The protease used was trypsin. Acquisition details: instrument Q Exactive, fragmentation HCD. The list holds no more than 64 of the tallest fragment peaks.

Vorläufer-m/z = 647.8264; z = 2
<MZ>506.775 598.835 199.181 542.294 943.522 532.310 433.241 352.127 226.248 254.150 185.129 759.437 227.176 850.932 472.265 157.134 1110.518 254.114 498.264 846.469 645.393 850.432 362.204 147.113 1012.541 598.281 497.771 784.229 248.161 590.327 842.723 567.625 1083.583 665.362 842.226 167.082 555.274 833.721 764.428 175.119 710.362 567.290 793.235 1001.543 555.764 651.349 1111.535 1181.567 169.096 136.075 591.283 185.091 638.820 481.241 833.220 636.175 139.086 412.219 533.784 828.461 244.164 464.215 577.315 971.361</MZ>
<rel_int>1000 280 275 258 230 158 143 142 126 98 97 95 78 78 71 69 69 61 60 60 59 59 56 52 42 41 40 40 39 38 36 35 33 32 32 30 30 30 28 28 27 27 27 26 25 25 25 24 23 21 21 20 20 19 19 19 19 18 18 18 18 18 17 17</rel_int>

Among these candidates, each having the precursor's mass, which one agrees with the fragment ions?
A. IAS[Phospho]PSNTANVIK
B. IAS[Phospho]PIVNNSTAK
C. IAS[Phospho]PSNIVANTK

C fits best. Looking at matched b and y ions, we get 12 for A, 10 for B and 16 for C.

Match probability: 99%
What each peak is: y1 (147.113), a2 (157.134), int(PS-18) (167.082), int(PS) (185.091), b2 (185.129), y2 (248.161), b3-98 (254.150), b3 (352.127), y3 (362.204), int(PSNI) (412.219), y4 (433.241), y9(2+) (472.265), y10-98(2+) (506.775), y5 (532.310), y11-98(2+) (542.294), y10(2+) (555.764), y11(2+) (591.283), precursor-98(2+) (598.835), precursor-18(2+) (638.820), y6 (645.393), b7-98 (665.362), y7 (759.437), b8-98 (764.428), y8-18 (828.461), y8 (846.469), y9 (943.522), y10-98 (1012.541), y11-98 (1083.583), y10 (1110.518), y11 (1181.567)